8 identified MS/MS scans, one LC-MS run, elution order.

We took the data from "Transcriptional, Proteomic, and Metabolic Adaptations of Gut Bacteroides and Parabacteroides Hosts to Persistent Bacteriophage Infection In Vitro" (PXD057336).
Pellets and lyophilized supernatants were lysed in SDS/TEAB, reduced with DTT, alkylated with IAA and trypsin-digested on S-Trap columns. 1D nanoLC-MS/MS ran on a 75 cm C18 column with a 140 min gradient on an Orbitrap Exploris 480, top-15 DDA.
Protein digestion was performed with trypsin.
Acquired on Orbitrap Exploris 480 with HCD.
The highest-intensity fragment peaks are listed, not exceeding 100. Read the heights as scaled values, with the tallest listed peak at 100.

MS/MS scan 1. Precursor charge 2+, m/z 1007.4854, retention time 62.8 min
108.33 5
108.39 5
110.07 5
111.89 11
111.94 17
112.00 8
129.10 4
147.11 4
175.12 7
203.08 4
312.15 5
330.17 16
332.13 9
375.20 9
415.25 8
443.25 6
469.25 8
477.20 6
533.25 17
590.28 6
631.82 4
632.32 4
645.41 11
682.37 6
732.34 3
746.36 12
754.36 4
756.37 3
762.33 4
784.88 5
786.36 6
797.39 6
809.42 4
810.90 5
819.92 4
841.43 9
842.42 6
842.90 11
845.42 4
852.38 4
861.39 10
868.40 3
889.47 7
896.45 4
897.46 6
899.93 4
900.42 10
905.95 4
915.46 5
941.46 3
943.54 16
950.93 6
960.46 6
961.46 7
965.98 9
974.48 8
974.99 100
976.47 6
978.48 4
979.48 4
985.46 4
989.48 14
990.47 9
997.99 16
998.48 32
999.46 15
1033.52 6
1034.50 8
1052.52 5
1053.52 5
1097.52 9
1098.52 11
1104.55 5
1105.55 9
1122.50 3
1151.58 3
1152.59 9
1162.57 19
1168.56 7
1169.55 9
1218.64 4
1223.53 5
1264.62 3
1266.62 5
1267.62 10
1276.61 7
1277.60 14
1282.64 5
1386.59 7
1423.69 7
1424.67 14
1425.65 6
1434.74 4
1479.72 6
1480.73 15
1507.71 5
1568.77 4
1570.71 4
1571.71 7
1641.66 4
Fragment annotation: 998.48 -> p-H2O++; 1162.57 -> y10; 330.17 -> b3; 1277.60 -> y11; 1424.67 -> y12; 645.41 -> y5; 842.90 -> y14++; 900.42 -> y15++; 1105.55 -> y9; 415.25 -> a4; 889.47 -> y7; 1571.71 -> y13; 950.93 -> y16++; 443.25 -> b4; 477.20 -> internal TDIM[+15.9949]; 590.28 -> b5; 786.36 -> y13++; 312.15 -> b3-H2O; 1507.71 -> y13-CH4SO; 810.90 -> y14-CH4SO++; 147.11 -> y1; 852.38 -> b7; 129.10 -> y1-H2O; 754.36 -> y13-CH4SO++
Likeliest peptide: ITDIM[+15.9949]FDGTDEDLRQTK [fairly confident, 90%]
Source protein: Malonyl CoA-acyl carrier protein transacylase (fabD, A0A1I5BKQ6)
Stretches of unproven order: T9-D10, E11-D12, L13-T16

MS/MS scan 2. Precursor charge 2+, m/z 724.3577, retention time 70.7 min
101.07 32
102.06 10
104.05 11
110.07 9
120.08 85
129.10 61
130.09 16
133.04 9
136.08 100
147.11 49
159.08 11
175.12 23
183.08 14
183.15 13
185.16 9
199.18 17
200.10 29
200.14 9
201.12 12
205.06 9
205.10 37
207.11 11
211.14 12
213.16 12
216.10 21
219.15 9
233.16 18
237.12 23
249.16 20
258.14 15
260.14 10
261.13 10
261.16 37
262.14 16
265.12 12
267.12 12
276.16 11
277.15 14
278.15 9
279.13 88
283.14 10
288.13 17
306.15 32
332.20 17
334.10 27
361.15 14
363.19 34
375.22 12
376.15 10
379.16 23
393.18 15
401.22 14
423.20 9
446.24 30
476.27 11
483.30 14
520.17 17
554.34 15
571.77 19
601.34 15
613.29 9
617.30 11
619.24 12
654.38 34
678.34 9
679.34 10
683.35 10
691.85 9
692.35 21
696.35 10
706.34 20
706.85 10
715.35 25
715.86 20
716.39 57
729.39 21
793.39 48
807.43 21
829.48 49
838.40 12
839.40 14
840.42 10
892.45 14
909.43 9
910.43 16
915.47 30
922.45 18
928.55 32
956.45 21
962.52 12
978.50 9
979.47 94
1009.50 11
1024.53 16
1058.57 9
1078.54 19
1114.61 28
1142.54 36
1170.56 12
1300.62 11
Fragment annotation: 129.10 -> y1-H2O; 716.39 -> y7; 829.48 -> y8; 147.11 -> y1; 928.55 -> y9; 1114.61 -> y11; 334.10 -> b3; 715.35 -> p-H2O++; 520.17 -> b5; 910.43 -> b10-CH4SO; 130.09 -> y1-NH3; 258.14 -> y2-H2O; 619.24 -> b6; 375.22 -> y3; 104.05 -> imm M; 1009.50 -> b11-CH4SO; 276.16 -> y2; 159.08 -> a2; 102.06 -> imm E
Likeliest peptide: DAM[+15.9949]GEVIGANVVEK [confident, 99%]
Stretches of unproven order: D1-M3, G4-E5, G8-V11

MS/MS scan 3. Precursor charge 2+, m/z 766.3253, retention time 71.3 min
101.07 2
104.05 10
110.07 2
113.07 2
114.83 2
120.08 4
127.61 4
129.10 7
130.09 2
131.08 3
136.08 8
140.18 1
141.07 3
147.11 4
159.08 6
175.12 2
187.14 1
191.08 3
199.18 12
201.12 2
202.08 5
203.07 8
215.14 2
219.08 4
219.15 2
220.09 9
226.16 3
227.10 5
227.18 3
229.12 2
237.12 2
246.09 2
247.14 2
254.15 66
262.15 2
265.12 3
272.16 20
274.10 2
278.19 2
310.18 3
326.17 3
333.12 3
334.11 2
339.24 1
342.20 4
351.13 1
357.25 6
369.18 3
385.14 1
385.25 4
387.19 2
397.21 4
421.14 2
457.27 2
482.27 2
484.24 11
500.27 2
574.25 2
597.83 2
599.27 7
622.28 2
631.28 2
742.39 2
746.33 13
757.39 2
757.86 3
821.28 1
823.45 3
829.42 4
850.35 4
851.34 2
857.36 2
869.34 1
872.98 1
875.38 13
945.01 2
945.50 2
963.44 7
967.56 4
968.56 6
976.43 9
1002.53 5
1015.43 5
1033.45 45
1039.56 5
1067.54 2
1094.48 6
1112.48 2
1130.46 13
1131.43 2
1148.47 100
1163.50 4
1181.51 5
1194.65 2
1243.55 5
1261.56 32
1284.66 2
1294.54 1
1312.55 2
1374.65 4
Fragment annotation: 104.05 -> imm M; 220.09 -> y2; 203.07 -> y2-NH3; 963.44 -> b8; 1094.48 -> b9; 202.08 -> y2-H2O; 1181.51 -> b10; 120.08 -> imm F; 850.35 -> b7; 1163.50 -> b10-H2O; 333.12 -> y3-H2O; 334.11 -> y3-NH3; 1312.55 -> b11; 421.14 -> y4-NH3; 574.25 -> b5; 1294.54 -> b11-H2O; 351.13 -> y3
Likeliest peptide: TKDNDEFLMSMNS [fairly confident, 90%]
Source protein: Transcription termination factor Rho (rho, A0A412YG08)
Stretches of unproven order: T1-D5, E6-F7, N12-S13
Likely interfering peptide: GTLIDGTEFDSSYK, charge 2, m/z 766.86; its peaks: 147.11 -> y1; 159.08 -> b2; 272.16 -> b3; 310.18 -> y2; 385.25 -> b4; 397.21 -> y3; 484.24 -> y4; 500.27 -> b5; 599.27 -> y5; 746.33 -> y6; 875.38 -> y7; 976.43 -> y8; 1033.45 -> y9; 1148.47 -> y10; 1261.56 -> y11; 1374.65 -> y12

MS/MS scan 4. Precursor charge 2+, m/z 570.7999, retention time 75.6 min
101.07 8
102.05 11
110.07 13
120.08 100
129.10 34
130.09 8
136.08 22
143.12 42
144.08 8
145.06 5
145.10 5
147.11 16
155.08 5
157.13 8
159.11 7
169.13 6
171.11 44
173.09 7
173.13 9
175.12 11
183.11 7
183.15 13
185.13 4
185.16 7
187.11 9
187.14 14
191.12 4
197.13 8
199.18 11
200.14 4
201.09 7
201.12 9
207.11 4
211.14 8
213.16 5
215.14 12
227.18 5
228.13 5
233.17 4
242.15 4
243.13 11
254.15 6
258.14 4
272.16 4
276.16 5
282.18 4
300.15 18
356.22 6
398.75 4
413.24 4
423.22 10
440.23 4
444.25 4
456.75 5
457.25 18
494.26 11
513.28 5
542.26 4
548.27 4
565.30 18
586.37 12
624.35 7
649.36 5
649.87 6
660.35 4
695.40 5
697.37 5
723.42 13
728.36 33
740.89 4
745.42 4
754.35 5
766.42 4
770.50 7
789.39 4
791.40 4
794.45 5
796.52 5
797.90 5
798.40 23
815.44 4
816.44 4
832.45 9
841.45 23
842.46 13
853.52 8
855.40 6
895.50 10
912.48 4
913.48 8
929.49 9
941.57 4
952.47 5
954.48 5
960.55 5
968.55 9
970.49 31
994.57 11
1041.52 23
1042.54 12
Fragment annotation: 120.08 -> imm F; 171.11 -> b2; 143.12 -> a2; 129.10 -> y1-H2O; 728.36 -> y6; 970.49 -> y8; 1041.52 -> y9; 841.45 -> y7; 136.08 -> imm Y; 565.30 -> y5; 300.15 -> b3; 147.11 -> y1; 215.14 -> internal EL-CO; 102.05 -> imm E; 494.26 -> y4; 243.13 -> internal EL; 423.22 -> y3; 130.09 -> y1-NH3; 173.09 -> internal AE-CO; 201.09 -> internal AE; 276.16 -> y2; 952.47 -> y8-H2O; 258.14 -> y2-H2O; 272.16 -> a3; 413.24 -> b4; 548.27 -> y5-NH3
Likeliest peptide: VAELYAAFEK [confident, 99%]
Stretches of unproven order: none

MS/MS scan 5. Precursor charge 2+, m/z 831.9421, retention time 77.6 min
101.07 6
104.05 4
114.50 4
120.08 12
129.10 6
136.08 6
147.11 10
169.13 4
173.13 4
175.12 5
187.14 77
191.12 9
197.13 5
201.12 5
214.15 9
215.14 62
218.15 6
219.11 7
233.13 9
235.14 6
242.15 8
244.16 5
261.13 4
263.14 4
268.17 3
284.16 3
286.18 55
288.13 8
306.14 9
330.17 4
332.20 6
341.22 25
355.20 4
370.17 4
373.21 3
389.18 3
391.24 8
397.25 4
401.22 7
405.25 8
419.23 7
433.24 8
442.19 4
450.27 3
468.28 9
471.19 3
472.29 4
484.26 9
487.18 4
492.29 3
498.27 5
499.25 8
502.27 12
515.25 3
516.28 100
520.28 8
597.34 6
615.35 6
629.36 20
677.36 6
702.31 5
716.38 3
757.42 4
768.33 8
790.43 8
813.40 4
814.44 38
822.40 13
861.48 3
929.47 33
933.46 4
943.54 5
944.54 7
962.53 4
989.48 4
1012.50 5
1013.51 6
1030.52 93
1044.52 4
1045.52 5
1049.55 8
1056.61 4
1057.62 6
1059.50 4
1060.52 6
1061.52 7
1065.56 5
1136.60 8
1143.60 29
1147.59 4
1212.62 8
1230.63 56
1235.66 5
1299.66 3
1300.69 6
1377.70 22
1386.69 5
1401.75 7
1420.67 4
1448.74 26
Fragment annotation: 516.28 -> y5; 1030.52 -> y10; 187.14 -> a2; 215.14 -> b2; 1230.63 -> y12; 286.18 -> b3; 814.44 -> y8; 929.47 -> y9; 1143.60 -> y11; 1448.74 -> y14; 1377.70 -> y13; 629.36 -> y6; 502.27 -> b5-H2O; 120.08 -> imm F; 147.11 -> y1; 306.14 -> internal AFS; 214.15 -> internal QL-CO; 191.12 -> internal AF-CO; 520.28 -> b5; 288.13 -> internal AFS-H2O; 242.15 -> internal QL; 1212.62 -> y12-H2O; 405.25 -> a4; 499.25 -> y5-NH3; 433.24 -> b4; 219.11 -> internal AF; 419.23 -> y4; 129.10 -> y1-H2O; 615.35 -> b6-H2O; 332.20 -> y3; 101.07 -> imm Q; 218.15 -> y2; 197.13 -> b2-H2O; 201.12 -> y2-NH3; 1012.50 -> y10-H2O; 498.27 -> y5-H2O; 757.42 -> y7; 370.17 -> internal PSNA; 1147.59 -> b11; 268.17 -> b3-H2O
Likeliest peptide: TIAFSITDGQLPSNAK [confident, 99%]
Stretches of unproven order: T1-I2

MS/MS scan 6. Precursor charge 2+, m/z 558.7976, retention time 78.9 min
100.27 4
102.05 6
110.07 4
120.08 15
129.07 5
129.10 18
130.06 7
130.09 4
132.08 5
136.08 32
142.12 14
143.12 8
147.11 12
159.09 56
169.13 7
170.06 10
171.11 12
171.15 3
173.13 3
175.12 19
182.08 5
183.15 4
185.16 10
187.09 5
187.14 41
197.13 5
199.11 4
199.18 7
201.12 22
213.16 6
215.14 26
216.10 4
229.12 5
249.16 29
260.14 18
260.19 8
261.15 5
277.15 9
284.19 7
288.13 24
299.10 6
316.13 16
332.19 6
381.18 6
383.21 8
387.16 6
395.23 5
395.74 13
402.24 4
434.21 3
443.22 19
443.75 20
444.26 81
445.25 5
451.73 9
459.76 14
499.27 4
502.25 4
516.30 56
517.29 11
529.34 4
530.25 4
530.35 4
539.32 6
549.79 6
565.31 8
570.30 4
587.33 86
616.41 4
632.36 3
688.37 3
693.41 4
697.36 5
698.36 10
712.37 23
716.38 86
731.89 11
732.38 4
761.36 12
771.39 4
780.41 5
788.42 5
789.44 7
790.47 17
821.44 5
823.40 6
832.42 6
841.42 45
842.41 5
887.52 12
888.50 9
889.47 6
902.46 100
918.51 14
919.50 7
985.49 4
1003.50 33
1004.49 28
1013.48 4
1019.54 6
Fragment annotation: 902.46 -> y7; 587.33 -> y5; 716.38 -> y6; 516.30 -> y4; 159.09 -> imm W; 187.14 -> a2; 1003.50 -> y8; 215.14 -> b2; 288.13 -> internal TW; 175.12 -> y1; 443.22 -> y7-NH3++; 260.14 -> internal TW-CO; 316.13 -> internal WE; 451.73 -> y7++; 383.21 -> b3-H2O; 102.05 -> imm E; 549.79 -> p-H2O++; 197.13 -> b2-H2O; 499.27 -> y4-NH3; 502.25 -> y8++; 985.49 -> y8-H2O; 570.30 -> y5-NH3
Likeliest peptide: ITWEAPLMR [confident, 99%]
Stretches of unproven order: P6-M8

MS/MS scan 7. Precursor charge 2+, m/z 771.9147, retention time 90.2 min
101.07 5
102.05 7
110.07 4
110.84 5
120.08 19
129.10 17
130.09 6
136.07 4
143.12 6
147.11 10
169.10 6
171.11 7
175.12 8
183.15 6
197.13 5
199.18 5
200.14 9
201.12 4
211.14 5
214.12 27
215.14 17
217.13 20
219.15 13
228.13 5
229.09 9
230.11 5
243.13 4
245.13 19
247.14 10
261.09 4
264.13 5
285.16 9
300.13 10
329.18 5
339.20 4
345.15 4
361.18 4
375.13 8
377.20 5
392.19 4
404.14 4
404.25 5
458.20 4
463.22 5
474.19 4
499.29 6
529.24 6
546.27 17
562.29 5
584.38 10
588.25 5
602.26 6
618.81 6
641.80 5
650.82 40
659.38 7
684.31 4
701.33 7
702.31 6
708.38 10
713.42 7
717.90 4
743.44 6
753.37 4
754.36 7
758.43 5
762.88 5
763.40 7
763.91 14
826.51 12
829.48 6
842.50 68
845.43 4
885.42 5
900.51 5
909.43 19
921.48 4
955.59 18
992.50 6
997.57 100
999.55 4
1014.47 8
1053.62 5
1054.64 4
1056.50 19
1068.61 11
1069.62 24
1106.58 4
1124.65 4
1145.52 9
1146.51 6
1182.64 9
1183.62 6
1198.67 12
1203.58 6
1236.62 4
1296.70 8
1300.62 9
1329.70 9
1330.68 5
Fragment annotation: 842.50 -> y8; 214.12 -> b2; 1069.62 -> y10; 955.59 -> y9; 129.10 -> y1-H2O; 1198.67 -> y11; 147.11 -> y1; 1329.70 -> y12; 375.13 -> internal NME; 763.40 -> p-NH3++; 701.33 -> b6; 102.05 -> imm E; 130.09 -> y1-NH3; 588.25 -> b5; 404.25 -> y4; 474.19 -> b4; 345.15 -> b3; 684.31 -> b6-NH3
Likeliest peptide: VNMENLPEVIASVK [fairly confident, 95%]
Stretches of unproven order: V1-N2, P7-I10, A11-V13
Likely interfering peptide: FVNNAPAAVLELER, charge 2, m/z 771.92; its peaks: 175.12 -> y1; 247.14 -> b2; 361.18 -> b3; 546.27 -> b5; 900.51 -> y8; 997.57 -> y9; 1068.61 -> y10; 1182.64 -> y11

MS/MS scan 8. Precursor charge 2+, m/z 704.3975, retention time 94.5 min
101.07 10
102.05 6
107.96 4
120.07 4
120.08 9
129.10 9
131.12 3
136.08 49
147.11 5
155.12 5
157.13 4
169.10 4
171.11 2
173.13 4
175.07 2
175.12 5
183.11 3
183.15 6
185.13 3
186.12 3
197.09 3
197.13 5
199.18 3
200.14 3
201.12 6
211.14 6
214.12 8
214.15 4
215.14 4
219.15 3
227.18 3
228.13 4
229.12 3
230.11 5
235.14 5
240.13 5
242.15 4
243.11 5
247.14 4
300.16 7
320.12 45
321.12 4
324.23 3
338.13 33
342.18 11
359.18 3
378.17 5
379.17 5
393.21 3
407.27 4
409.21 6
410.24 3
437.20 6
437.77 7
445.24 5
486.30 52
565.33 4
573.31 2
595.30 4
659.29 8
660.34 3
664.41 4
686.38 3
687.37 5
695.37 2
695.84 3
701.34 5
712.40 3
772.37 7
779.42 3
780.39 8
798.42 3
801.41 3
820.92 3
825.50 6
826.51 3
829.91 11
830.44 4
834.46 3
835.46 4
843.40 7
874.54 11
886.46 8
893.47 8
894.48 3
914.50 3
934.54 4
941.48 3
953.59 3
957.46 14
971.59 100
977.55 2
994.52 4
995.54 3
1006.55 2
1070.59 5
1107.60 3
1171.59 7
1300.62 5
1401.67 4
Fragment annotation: 971.59 -> y9; 486.30 -> y9++; 136.08 -> imm Y; 320.12 -> b3-H2O; 338.13 -> b3; 874.54 -> y8; 120.08 -> imm F; 129.10 -> y1-H2O; 437.77 -> y8++; 211.14 -> internal PI; 437.20 -> b4; 183.15 -> internal PI-CO; 409.21 -> a4; 147.11 -> y1; 197.13 -> internal VP; 247.14 -> internal VF; 565.33 -> y5; 407.27 -> internal VPPI; 664.41 -> y6; 953.59 -> y9-H2O; 219.15 -> internal VF-CO; 171.11 -> internal GL; 175.07 -> b2
Likeliest peptide: SSYVPPIVFTGLK [confident, 99%]
Stretches of unproven order: P6-I7, F9-L12
Likely interfering peptide: VNQIGSLTETLNAIEM[+15.9949]AHR, charge 3, m/z 705.03; its peaks: 175.12 -> y1; 214.12 -> b2; 342.18 -> b3; 659.29 -> y5; 772.37 -> y6; 957.46 -> y8; 1171.59 -> y10; 1401.67 -> y12